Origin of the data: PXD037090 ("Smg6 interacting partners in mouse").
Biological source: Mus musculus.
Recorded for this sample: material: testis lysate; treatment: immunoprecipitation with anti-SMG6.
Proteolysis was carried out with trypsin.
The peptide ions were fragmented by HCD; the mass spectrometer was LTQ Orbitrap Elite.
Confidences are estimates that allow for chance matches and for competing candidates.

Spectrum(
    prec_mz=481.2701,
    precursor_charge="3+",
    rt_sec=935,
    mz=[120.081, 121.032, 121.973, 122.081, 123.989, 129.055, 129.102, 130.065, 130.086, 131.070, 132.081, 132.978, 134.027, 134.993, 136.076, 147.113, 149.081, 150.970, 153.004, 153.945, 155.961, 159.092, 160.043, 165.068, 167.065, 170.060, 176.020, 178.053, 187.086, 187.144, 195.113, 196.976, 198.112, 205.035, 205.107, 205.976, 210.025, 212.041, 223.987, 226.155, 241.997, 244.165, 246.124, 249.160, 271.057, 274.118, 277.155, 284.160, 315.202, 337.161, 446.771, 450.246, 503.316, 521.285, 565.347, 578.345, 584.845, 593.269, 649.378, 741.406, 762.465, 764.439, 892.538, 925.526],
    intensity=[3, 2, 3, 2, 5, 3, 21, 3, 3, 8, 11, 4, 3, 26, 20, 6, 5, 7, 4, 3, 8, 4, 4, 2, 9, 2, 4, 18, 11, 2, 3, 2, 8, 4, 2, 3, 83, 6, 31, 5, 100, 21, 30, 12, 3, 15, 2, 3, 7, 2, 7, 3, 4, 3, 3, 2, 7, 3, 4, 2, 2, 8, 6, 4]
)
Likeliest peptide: SWYLKAQHIAPK (0.99)
Mods: none | Calculated monoisotopic mass: 1440.7878 Da | Bonds covered: 8 of 11 | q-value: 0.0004 | Protein: Telomerase-binding protein EST1A (Smg6, P61406) | Position in protein: 752-763 | Taxon: Mus musculus | Observed mass: 1440.788 Da | Residues the ladder does not order: S1-W2, A6-Q7, H8-I9
Fragment assignments:
129.102 y1-18
130.086 y1-17
136.076 Y immonium
147.113 y1
159.092 W immonium
226.155 y2-18
244.165 y2
246.124 a2
274.118 b2
315.202 y3
337.161 AQH internal
446.771 y8(2+)
450.246 AQHI internal
503.316 y9(2+)
565.347 y5
584.845 y10(2+)
764.439 y7
892.538 y8